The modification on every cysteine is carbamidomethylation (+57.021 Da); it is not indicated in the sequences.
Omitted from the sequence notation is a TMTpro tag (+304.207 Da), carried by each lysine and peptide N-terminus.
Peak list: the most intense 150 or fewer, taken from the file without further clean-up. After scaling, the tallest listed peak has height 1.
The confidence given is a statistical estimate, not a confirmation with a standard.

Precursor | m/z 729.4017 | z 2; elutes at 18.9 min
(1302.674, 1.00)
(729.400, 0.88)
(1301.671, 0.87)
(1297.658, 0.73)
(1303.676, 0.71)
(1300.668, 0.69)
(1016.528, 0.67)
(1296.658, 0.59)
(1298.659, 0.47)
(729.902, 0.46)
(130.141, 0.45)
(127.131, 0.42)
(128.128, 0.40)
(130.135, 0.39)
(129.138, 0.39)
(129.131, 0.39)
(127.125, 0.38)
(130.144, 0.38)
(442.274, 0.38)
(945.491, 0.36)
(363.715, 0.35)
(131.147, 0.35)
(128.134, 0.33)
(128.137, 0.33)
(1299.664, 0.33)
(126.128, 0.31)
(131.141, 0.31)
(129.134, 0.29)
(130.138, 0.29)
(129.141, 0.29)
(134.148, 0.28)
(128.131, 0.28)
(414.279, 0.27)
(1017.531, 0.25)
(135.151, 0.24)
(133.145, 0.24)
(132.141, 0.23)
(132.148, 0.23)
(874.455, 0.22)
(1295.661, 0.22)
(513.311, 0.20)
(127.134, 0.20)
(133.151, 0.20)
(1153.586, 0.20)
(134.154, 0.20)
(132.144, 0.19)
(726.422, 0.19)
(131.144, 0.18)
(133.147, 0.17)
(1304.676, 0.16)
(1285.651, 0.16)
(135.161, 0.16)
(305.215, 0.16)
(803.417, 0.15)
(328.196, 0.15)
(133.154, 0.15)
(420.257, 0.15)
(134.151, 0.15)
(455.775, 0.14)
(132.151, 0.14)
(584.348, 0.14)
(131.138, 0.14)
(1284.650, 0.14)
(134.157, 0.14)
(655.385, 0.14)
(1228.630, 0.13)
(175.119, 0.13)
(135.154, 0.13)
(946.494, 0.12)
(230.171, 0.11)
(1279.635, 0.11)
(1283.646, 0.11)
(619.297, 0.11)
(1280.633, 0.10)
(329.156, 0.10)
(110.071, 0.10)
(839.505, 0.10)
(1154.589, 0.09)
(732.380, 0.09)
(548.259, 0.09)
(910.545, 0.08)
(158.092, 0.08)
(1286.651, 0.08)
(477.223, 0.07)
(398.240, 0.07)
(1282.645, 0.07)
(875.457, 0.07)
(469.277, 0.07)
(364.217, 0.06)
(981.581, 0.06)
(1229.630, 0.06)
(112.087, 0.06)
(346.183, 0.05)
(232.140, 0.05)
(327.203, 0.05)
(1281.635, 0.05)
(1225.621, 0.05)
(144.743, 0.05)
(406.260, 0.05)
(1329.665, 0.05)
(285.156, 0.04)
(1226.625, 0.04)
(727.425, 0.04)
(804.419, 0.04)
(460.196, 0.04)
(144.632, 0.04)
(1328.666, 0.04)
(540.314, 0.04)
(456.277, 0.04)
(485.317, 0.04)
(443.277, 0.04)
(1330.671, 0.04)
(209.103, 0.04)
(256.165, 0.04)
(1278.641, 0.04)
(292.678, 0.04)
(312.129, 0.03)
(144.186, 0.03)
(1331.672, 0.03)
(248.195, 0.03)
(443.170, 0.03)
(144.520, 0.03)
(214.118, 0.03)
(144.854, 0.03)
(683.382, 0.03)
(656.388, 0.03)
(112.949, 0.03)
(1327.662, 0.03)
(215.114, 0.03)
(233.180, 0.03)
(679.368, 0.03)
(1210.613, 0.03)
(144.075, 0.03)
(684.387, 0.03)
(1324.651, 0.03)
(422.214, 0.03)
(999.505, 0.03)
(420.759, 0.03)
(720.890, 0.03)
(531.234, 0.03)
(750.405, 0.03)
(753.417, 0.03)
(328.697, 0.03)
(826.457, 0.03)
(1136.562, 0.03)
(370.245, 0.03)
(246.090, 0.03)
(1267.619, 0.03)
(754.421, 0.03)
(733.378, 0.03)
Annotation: H immonium = 110.071 | R-NH3 immonium = 112.087 | reporter ion = 126.128 | reporter ion = 127.125 | reporter ion = 127.131 | reporter ion = 127.134 | reporter ion = 128.128 | reporter ion = 128.131 | reporter ion = 128.134 | reporter ion = 128.137 | reporter ion = 129.131 | reporter ion = 129.134 | reporter ion = 129.138 | reporter ion = 129.141 | reporter ion = 130.135 | reporter ion = 130.138 | reporter ion = 130.141 | reporter ion = 130.144 | reporter ion = 131.138 | reporter ion = 131.141 | reporter ion = 131.144 | reporter ion = 131.147 | reporter ion = 132.141 | reporter ion = 132.144 | reporter ion = 132.148 | reporter ion = 132.151 | reporter ion = 133.145 | reporter ion = 133.147 | reporter ion = 133.151 | reporter ion = 133.154 | reporter ion = 134.148 | reporter ion = 134.151 | reporter ion = 134.154 | reporter ion = 134.157 | reporter ion = 135.151 | reporter ion = 135.154 | reporter ion = 135.161 | y1-NH3+ = 158.092 | y1+ = 175.119 | AAA internal = 214.118 | y2-NH3+ = 215.114 | y2+ = 232.140 | AAL internal = 256.165 | AAAA internal = 285.156 | intact tag = 305.215 | AAAL internal = 327.203 | y3-NH3+ = 329.156 | y3+ = 346.183 | a1+ = 414.279 | b6++ = 420.257 | b6++ isotope = 420.759 | b1+ = 442.274 | b1+ isotope = 443.277 | b7++ = 455.775 | b7++ isotope = 456.277 | y4-NH3+ = 460.196 | y4+ = 477.223 | a2+ = 485.317 | b2+ = 513.311 | y5-NH3+ = 531.234 | y5+ = 548.259 | b3+ = 584.348 | y6+ = 619.297 | b4+ = 655.385 | b4+ isotope = 656.388 | p-NH3++ = 720.890 | b5+ = 726.422 | b5+ isotope = 727.425 | p++ = 729.400 | p++ isotope = 729.902 | y7+ = 732.380 | y7+ isotope = 733.378 | y8+ = 803.417 | y8+ isotope = 804.419 | b6+ = 839.505 | y9+ = 874.455 | y9+ isotope = 875.457 | b7+ = 910.545 | y10+ = 945.491 | y10+ isotope = 946.494 | b8+ = 981.581 | y11-NH3+ = 999.505 | y11+ = 1016.528 | y11+ isotope = 1017.531
Top candidate: HAAAALAAMNGR - firm, 99%
Modified residues: only the fixed ones
Precursor mass error: -0.3 ppm
Matched intensity: 64%
Protein match: Cytotoxic granule associated RNA binding protein TIA1 (TIA1, P31483)
Location: 58-69
Stretches of unproven order: none

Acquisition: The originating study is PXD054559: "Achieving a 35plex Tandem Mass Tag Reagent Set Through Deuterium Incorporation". The sample was obtained from Homo sapiens. The sample: material: cells. Enzyme used for proteolysis: trypsin. Frag. method: HCD.